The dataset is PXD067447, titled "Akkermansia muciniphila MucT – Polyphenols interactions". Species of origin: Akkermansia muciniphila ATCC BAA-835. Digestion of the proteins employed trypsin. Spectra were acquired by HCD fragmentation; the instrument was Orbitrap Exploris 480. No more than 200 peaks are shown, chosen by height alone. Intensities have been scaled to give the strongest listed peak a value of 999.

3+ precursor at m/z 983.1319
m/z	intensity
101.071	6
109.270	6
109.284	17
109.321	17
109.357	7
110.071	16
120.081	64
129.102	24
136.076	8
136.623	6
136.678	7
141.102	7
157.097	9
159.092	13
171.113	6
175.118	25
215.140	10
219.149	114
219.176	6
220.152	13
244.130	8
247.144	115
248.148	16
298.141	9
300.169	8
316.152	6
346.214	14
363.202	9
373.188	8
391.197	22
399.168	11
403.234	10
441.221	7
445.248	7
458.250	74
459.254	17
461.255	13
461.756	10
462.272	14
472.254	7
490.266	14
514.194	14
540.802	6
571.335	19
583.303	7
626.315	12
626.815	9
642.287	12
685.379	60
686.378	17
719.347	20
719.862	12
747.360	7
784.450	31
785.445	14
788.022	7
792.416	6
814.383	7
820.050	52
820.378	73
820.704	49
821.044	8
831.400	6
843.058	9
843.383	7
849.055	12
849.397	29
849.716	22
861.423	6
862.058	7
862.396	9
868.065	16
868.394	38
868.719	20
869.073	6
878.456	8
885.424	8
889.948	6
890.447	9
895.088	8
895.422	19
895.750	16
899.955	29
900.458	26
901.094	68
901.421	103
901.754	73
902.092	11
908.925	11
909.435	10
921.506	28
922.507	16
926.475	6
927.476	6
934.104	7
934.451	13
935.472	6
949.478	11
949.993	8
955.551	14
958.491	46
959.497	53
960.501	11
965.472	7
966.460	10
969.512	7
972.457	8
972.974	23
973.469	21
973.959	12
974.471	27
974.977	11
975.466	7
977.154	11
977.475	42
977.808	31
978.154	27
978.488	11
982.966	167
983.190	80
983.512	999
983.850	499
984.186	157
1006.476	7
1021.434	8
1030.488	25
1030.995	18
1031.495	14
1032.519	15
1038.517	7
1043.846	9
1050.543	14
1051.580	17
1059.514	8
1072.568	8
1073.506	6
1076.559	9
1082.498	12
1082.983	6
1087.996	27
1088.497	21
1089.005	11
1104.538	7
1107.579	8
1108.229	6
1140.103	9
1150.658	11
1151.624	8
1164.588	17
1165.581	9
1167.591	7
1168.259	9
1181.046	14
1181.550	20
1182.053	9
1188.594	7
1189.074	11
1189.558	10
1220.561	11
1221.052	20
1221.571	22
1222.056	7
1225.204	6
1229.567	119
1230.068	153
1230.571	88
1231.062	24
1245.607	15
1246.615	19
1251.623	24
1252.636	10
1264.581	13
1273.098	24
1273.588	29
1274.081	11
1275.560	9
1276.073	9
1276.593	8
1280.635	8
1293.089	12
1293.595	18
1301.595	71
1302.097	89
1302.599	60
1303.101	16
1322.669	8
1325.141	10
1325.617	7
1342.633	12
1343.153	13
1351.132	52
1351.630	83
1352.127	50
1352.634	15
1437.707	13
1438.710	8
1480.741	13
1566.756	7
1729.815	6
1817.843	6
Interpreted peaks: 175.118 = y_1 +R, 458.250 = y_3 +PW, 571.335 = y_4 +L, 685.379 = y_5 +N, 784.450 = y_6 +V, 921.506 = y_7 +H, 461.255 = y_7 2+, 1050.543 = y_8 +E, 1164.588 = y_9 +N, 1251.623 = y_10 +S, 626.315 = y_10 2+, 1437.707 = y_11 +W, 719.347 = y_11 2+, 1566.756 = y_12 +E, 1729.815 = y_13 +Y, 908.925 = y_14 2+ +S, 972.974 = y_15 2+ +K, 1030.488 = y_16 2+ +D, 1087.996 = y_17 2+ +D, 1181.046 = y_18 2+ +W, 1229.567 = y_19 2+ +P, 1273.098 = y_20 2+ +S, 1301.595 = y_21 2+ +G, 868.065 = y_21 3+, 1351.132 = y_22 2+ +V, 934.104 = y_23 3+ +V, 247.144 = b_2 +FV, 346.214 = b_3 +V, 403.234 = b_4 +G, 490.266 = b_5 +S, 441.221 = y_3-NH3, 1220.561 = y_19-H2O 2+, 1221.052 = y_19-NH3 2+, 1264.581 = y_20-NH3 2+, 1293.089 = y_21-NH3 2+, 1342.633 = y_22-NH3 2+, 472.254 = b_5-H2O, 219.149 = a_2, 462.272 = a_5, 129.102 = internal-VG-CO, 157.097 = internal-VG, 244.130 = internal-DK, 399.168 = internal-PWD, 514.194 = internal-PWDD, 642.287 = internal-PWDDK, 110.071 = imm H, 120.081 = imm F, 136.076 = imm Y, 159.092 = imm W, 220.152 = a_2 isotope, 248.148 = b_2 isotope, 459.254 = y_3 isotope, 461.756 = y_7 2+ isotope, 626.815 = y_10 2+ isotope, 686.378 = y_5 isotope, 868.394 = y_21 3+ isotope, 909.435 = y_14 2+ isotope, 922.507 = y_7 isotope, 973.469 = y_15 2+ isotope, 1030.995 = y_16 2+ isotope, 1031.495 = y_16 2+ 2nd isotope, 1088.497 = y_17 2+ isotope, 1089.005 = y_17 2+ 2nd isotope, 1165.581 = y_9 isotope, 1181.550 = y_18 2+ isotope, 1182.053 = y_18 2+ 2nd isotope, 1230.068 = y_19 2+ isotope, 1230.571 = y_19 2+ 2nd isotope, 1231.062 = y_19 2+ 3rd isotope, 1252.636 = y_10 isotope, 1293.595 = y_21-NH3 2+ isotope, 1302.097 = y_21 2+ isotope, 1302.599 = y_21 2+ 2nd isotope, 1303.101 = y_21 2+ 3rd isotope, 1351.630 = y_22 2+ isotope, 1352.127 = y_22 2+ 2nd isotope, 1352.634 = y_22 2+ 3rd isotope, 1438.710 = y_11 isotope
Top hit: FVVGSPWDDKSYEWSNEHVNLPWR (0.99)
Modified residues: none
Chemical formula: C137H187N35O39
Theoretical neutral mass: 2946.3725 Da
Error: +0.5 ppm
Protein: Tetratricopeptide TPR_2 repeat protein (Amuc_0025, B2UL83)
Taxon: Akkermansia muciniphila
Order not fixed by the main ion series: P22-W23